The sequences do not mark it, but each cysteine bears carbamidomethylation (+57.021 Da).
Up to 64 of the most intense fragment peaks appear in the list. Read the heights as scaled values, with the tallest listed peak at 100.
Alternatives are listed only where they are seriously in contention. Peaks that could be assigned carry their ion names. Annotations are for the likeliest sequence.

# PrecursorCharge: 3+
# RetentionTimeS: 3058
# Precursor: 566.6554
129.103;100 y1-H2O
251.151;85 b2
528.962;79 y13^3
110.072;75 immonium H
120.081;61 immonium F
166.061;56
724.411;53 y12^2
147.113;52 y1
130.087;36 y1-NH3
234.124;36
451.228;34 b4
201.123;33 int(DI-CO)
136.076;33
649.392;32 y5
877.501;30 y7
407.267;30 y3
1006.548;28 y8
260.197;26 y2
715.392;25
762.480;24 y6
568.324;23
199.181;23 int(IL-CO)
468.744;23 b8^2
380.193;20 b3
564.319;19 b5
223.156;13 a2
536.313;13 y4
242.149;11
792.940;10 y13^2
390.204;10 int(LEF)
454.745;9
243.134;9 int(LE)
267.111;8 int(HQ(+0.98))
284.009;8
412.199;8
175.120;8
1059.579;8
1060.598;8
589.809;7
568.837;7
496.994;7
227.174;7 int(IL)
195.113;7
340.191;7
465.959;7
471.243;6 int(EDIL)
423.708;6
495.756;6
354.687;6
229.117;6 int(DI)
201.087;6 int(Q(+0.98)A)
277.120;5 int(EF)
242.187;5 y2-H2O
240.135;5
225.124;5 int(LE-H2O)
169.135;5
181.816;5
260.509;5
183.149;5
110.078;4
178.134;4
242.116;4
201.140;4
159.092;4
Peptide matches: {"IHQ(+0.98)ALKEDILEFIK": "high, 99%"}
Modifications: deamidation on Q3 | Elemental formula: C79H128N18O23 | Explained intensity: 74% | Bond coverage: 13 of 13 | Protein match: Cullin-5 (CUL5, Q93034) | Location: 61-74 | Order taken from the database: none

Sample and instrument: The biological material was derived from Homo sapiens. Protease used: trypsin. Method used for fragmentation: HCD.